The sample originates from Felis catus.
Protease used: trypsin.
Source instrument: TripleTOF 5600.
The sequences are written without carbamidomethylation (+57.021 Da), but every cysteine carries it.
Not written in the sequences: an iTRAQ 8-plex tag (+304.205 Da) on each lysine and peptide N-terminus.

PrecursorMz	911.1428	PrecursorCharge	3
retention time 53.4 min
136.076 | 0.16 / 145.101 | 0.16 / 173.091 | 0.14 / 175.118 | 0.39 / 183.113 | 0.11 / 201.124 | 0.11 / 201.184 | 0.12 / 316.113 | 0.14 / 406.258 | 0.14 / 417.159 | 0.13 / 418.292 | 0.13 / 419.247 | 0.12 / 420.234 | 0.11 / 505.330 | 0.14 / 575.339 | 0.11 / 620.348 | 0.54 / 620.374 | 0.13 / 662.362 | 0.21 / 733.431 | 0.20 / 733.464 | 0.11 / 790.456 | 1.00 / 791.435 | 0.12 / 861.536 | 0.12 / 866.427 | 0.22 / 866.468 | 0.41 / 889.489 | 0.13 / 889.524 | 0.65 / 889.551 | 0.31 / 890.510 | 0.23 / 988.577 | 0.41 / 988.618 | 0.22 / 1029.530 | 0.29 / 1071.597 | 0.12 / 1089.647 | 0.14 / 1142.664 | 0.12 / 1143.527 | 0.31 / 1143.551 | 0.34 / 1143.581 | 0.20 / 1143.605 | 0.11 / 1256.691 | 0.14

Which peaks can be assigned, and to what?
175.118: y1 +R
419.247: y3 +ML
575.339: y5 +GV
662.362: y6 +S
866.468: y8 +GF
1029.530: y9 +Y
1143.551: y10 +N
406.258: b1 +T
505.330: b2 +V
620.348: b3 +D
733.431: b4 +I
790.456: b5 +G
889.524: b6 +V
1089.647: b8 +VT
791.435: y7-H2O
1142.664: b9-H2O
861.536: a6
173.091: internal TA
183.113: internal VT-H2O
201.124: internal VT
316.113: internal AED
417.159: internal TAED
136.076: Imm-Y

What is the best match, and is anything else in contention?
TVDIGVVTAEDALNYGFSGVMLR
Est. probability: 99%

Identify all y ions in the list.
y1, y3, y5, y6, y8, y9 and y10.

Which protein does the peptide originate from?
NADH dehydrogenase [ubiquinone] iron-sulfur protein 2, mitochondrial (NDUFS2, A0ABI7XYQ6), residues 339 to 361.

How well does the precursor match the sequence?
The calculated m/z equals 911.1475; accordingly, the error equals -5.1 ppm.

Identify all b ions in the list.
b1, b2, b3, b4, b5, b6 and b8.